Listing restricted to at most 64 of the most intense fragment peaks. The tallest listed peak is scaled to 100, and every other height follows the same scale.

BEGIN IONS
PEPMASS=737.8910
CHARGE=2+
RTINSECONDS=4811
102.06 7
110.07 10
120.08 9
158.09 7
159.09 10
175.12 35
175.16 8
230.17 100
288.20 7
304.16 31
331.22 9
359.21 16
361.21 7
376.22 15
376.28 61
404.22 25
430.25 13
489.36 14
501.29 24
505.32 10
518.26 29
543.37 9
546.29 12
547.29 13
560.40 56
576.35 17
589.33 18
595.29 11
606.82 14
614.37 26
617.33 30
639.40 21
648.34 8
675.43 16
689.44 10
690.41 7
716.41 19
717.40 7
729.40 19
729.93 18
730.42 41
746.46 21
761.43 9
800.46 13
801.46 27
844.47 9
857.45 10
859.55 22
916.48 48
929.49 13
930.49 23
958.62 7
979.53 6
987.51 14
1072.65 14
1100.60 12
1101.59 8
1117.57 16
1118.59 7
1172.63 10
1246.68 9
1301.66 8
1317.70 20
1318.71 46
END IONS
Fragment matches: {"immonium E": 102.06, "y1-NH3": 158.09, "immonium W": 159.09, "y1": 175.12, "intact tag": 230.17, "y2": 304.16, "a1": 331.22, "b1": 359.21, "b2": 430.25, "b3": 501.29, "y4": 546.29, "b4": 614.37, "b6": 929.49}
Assignment: (tmt)-EAAIWELEER
Reliability: high, 99%
PTMs: a TMT 6/10/11-plex tag on the N-terminus
Molecular formula: C63[13C]4H104N15[15N]O21
Calculated monoisotopic mass: 1473.7666 Da
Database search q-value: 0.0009
Protein: STE20-like serine/threonine-protein kinase (Slk, O54988)
Location: 1003-1012
Organism: Mus musculus
Precursor neutral mass: 1473.767 Da
Apparently also in the isolation window: (tmt)-TEPTAQQNLALQLAEK(tmt) (3+, m/z 738.42): y1 376.28, y2 505.32, y3 576.35, y4 689.44, b5 729.40, b6 857.45

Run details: The biological material was derived from Mus musculus. The study asks how loss of the tRNA-modifying Elongator subunit Elp3 changes the proteome of mouse bone marrow myeloid progenitors. Three pooled control (Elp3fl/fl) and three Elp3-deficient (Elp3fl/fl vav-iCre) samples were labelled with TMT 6-plex, combined and analysed together. Sample conditions: material: bone marrow myeloid progenitor cells (Lineage- Sca1- Kit+); genotypes mixed: control (Elp3 floxed) and Elp3-deficient (Elp3 floxed vav-iCre), 3 each. The peptides come from proteins digested with trypsin. Instrument | Q Exactive.